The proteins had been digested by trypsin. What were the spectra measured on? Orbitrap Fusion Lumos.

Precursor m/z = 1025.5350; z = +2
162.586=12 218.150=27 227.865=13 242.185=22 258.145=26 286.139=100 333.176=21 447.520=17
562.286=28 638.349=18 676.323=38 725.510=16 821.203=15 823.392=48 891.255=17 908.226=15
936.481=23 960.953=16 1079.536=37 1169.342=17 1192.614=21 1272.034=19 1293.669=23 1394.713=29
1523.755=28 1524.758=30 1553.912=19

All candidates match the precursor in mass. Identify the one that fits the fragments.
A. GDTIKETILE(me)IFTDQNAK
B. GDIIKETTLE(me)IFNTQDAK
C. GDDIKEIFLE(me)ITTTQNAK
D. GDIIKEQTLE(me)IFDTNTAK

GDIIKETTLE(me)IFNTQDAK, labeled B.

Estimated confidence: highly likely, 90%
What each peak is: 218.150: y2 | 242.185: int IK | 258.145: a3 | 286.139: b3 | 333.176: y3 | 562.286: y5 | 638.349: b6-H2O | 676.323: y6 | 823.392: y7 | 936.481: y8 | 1079.536: y9 | 1192.614: y10 | 1293.669: y11 | 1394.713: y12 | 1523.755: y13 | 1524.758: y13 13C